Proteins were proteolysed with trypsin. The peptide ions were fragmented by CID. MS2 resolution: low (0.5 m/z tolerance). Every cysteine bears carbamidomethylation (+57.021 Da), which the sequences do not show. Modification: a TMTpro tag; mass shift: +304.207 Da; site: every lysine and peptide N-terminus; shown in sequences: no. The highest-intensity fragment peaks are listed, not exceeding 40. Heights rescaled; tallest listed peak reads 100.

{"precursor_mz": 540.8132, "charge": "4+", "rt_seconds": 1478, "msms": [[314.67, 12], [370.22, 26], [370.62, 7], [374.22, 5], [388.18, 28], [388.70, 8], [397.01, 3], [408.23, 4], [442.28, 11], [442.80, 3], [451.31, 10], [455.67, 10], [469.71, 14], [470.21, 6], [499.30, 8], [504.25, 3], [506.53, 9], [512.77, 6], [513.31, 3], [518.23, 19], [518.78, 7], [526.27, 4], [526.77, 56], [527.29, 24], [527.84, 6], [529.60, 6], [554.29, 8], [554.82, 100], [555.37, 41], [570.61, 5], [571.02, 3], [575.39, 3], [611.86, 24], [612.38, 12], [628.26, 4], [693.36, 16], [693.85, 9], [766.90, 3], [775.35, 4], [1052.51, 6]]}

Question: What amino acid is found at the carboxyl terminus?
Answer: Lysine, symbol K.

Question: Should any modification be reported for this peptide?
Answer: No, nothing to report.

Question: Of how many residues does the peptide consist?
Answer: 10 amino acid residues.

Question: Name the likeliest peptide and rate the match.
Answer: GHEFYNPQKK
Est. probability: 99%

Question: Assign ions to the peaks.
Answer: 554.82: y8(3+) or y4(2+) | 526.77: b6(2+) | 388.18: b4(2+) | 611.86: y5(2+) | 518.23: b6-NH3(2+) or b6-H2O(2+) | 693.36: y6(2+) | 469.71: b5(2+) | 314.67: b3(2+) | 442.28: y2(2+) | 451.31: y1 | 506.53: y3(2+) | 499.30: b2 | 1052.51: b6 | 628.26: b3 | 775.35: b4 | 575.39: b7(2+) | 766.90: y7(2+)

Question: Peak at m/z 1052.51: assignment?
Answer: The peak at m/z 1052.51 is b6: the first 6 residues (GHEFYN), charge 1+.